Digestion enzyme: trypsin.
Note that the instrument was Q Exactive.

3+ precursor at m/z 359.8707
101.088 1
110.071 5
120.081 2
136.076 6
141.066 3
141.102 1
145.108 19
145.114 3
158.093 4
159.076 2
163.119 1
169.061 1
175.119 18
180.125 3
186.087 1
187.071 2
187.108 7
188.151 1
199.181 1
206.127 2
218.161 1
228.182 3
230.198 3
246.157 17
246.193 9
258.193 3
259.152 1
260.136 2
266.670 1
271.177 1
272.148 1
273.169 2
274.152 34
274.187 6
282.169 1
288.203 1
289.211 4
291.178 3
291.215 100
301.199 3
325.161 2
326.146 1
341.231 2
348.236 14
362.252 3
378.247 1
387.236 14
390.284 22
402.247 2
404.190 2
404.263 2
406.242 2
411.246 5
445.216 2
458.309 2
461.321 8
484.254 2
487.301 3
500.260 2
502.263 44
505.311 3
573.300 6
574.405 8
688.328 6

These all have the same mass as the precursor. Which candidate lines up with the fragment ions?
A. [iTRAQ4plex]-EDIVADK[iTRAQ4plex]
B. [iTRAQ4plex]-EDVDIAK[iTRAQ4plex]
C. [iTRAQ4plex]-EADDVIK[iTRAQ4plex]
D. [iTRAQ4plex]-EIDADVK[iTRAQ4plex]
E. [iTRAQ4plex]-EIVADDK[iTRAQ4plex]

[iTRAQ4plex]-EIDADVK[iTRAQ4plex], labeled D. Matched b and y ions by option: 4 for A, 3 for B, 2 for C, 8 for D and 4 for E.

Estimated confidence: 0.98
Fragment ions:
m/z 145.108: cleaved tag
m/z 159.076: int(DA-28)
m/z 187.071: int(DA)
m/z 246.157: a1
m/z 274.152: b1
m/z 274.187: y1-17
m/z 291.215: y1
m/z 387.236: b2
m/z 390.284: y2
m/z 484.254: b3-18
m/z 487.301: y3-18
m/z 502.263: b3
m/z 505.311: y3
m/z 573.300: b4
m/z 688.328: b5